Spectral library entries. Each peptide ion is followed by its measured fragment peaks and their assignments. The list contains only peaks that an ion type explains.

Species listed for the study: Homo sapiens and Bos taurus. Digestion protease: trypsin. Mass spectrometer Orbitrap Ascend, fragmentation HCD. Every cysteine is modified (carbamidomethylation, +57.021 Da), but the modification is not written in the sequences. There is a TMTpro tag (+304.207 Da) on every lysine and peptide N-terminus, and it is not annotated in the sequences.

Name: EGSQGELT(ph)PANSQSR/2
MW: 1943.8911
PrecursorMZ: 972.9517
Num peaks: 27
175.12 4 y1
262.15 1 y2
283.14 1 internal PAN
305.21 1 intact tag
406.26 2 a1
434.25 6 b1
477.24 3 y4
578.31 2 b3
591.28 2 y5
678.37 1 a4
706.36 3 b4
741.36 2 y7-H2O
742.34 3 y7-NH3
759.37 45 y7
763.38 2 b5
842.41 4 y8-H3PO4
864.43 1 a6
892.43 7 b6
923.96 100 parent-H3PO4++
955.49 2 y9-H3PO4
963.94 7 parent-H2O++
1005.51 4 b7
1088.55 27 b8-H3PO4
1141.55 3 y11-H3PO4
1413.66 4 y14-H3PO4
1511.64 1 y14
1672.79 2 b14-H3PO4
Confidence in the match: 0.99